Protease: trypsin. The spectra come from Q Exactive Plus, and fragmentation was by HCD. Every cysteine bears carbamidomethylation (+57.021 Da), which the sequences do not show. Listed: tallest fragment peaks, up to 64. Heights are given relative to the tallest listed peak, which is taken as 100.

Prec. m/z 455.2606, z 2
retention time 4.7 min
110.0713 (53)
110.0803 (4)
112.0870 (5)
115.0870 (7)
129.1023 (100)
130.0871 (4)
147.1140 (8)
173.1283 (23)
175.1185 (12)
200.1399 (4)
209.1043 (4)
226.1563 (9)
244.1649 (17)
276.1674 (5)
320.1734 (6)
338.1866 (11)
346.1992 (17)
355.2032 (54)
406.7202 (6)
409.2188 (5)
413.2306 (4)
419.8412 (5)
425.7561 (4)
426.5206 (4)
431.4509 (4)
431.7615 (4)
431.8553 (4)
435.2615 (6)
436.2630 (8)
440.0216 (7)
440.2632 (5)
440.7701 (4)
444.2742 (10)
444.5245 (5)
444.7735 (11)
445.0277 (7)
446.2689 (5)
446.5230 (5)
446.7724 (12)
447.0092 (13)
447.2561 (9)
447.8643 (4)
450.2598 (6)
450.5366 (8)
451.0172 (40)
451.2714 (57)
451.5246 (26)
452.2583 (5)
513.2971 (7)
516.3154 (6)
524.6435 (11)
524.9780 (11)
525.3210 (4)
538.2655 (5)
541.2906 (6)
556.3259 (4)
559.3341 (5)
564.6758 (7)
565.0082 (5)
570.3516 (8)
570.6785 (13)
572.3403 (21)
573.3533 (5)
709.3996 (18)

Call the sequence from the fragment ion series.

The uncharged mass of the precursor at m/z 455.2606 (2+) is 908.507 Da.

Starting from water plus a proton (19.018), the y series reads from the C-terminus:
y1 147.1140: +128.0962 = K
y2 244.1649: +97.0509 = P
y 572.3403: +328.1754 = a gap of unknown composition
y 709.3996: +137.0593 = H
Between the last y ion and the whole peptide (MH+): 200.11 = a gap that could be L/I + S, or T + V

b series, read from the N-terminus, starting from a proton (1.007):
b 338.1866: +337.1793 = a gap of unknown composition
b 409.2188: +71.0322 = A
b 538.2655: +129.0467 = E
Subtracting water and the last b ion from MH+: 353.24 = a gap of unknown composition

b 538.2655 plus y 244.1649 differs from the neutral mass plus two protons by 128.09 = K

These singly charged ions give only part of the sequence: [200.11]HAEKPK.

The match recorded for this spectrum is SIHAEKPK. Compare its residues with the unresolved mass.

200.11 Da is SI, whose residues add up to 200.116.
Peptide mass: 908.508 Da (calculated).

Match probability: 99%
Fragment assignments: H immonium 110.07, y1-H2O 129.10, y1-NH3 130.09, y1 147.11, a2 173.13, y2-H2O 226.16, y2 244.16, b3-H2O 320.17, b3 338.19, y6-H2O 2+ 346.20, y6 2+ 355.20, b4 409.22, b5 538.27, y5 572.34, y6 709.40